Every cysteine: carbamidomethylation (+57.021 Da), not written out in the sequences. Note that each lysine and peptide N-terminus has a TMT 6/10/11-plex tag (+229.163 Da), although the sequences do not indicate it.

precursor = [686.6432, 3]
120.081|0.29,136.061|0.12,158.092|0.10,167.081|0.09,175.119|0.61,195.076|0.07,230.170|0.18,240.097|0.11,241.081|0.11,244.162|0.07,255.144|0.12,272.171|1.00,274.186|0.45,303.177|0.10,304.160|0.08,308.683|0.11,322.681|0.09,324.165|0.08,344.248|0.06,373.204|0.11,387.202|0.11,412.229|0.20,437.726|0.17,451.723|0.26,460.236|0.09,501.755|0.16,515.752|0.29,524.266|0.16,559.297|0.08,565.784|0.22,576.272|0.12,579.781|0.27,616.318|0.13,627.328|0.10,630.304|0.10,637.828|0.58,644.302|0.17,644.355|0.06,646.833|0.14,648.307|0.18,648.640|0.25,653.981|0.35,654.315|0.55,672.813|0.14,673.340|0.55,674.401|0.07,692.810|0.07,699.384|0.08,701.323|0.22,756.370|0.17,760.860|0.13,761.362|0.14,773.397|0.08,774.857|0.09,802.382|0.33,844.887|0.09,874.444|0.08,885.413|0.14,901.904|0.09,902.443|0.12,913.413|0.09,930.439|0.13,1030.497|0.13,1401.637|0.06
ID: REEEEQQEGGFAS[Phospho]PR
Certainty: 99%
Could also be: none in contention
PTMs: phosphorylation on S13
Elemental formula: C79[13C]4H130N24[15N]O34P
Bond coverage: 11 of 14
Species: Homo sapiens
Stretches of unproven order: R1-E3, A12-S13
Fragment assignments:
120.081  immonium F
158.092  y1-NH3
175.119  y1
230.170  whole tag
255.144  y2-NH3
272.171  y2
322.681  b3²⁺
387.202  b4²⁺
412.229  y4-H3PO4
451.723  b5²⁺
515.752  b6²⁺
559.297  y5-H3PO4
579.781  b7²⁺
616.318  y6-H3PO4
627.328  b3-NH3
644.302  b8²⁺
644.355  b3
653.981  prec-H3PO4³⁺
654.315  prec-H3PO4³⁺ 13C
672.813  b9²⁺
673.340  y7-H3PO4
692.810  b10-NH3²⁺
701.323  b10²⁺
756.370  b4-NH3
773.397  b4
774.857  b11²⁺
802.382  y8-H3PO4
844.887  b13-H3PO4²⁺
874.444  a5
885.413  b5-NH3
902.443  b5
930.439  y9-H3PO4
1030.497  b6
1401.637  b10

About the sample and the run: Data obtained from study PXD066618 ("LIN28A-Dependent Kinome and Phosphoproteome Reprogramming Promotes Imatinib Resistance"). Species of origin: Homo sapiens. The study compares the proteome and phosphoproteome of the K562 chronic myeloid leukemia cell line with an imatinib-resistant derivative (ImR), cultured with or without imatinib, to find mediators of tyrosine kinase inhibitor resistance. Further TMT plexes compare ImR cells with LIN28A shRNA knockdown against scrambled control, and K562 cells overexpressing LIN28A against empty vector. Each run is a high-pH fraction of one multiplexed TMT-11plex pool, so conditions are mixed within each run. Cleavage enzyme: trypsin. The fragmentation method was HCD, and the measurements were made on Q Exactive Plus.